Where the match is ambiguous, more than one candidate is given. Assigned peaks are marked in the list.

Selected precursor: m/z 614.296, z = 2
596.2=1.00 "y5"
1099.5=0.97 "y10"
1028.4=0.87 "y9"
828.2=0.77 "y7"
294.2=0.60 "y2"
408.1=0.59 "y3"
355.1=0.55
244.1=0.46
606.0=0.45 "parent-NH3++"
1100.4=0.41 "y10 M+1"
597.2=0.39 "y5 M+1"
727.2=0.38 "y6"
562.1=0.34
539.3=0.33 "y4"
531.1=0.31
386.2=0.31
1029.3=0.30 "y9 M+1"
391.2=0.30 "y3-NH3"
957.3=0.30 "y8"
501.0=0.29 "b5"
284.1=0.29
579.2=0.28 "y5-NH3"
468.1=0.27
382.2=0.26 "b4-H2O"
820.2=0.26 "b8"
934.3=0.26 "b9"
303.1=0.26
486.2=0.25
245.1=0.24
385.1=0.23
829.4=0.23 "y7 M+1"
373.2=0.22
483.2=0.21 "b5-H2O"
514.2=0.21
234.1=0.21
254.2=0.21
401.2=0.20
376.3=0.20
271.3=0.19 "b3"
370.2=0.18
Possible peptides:
  KAAETMGMNFK, 99%
Modifications: none | Elemental formula: C52H86N14O16S2 | Theoretical neutral mass: 1226.5788 Da | Intensity explained: 66% | Cleavages seen: 9 of 10 | Taxon: Bacillus subtilis | Precursor neutral mass: 1226.577 Da

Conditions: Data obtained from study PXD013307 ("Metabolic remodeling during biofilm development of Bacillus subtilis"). Sample organism: Bacillus subtilis subsp. subtilis NCIB 3610 = ATCC 6051 = DSM 10. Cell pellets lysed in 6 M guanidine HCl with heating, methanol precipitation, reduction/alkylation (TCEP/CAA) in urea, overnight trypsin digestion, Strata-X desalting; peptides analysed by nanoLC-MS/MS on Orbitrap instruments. Sample details: strain: NCIB 3610; material: pellicle biofilm cells; time: 28 h. enzyme=trypsin. Fragmentation by HCD. Fragment tolerance: 0.5 m/z.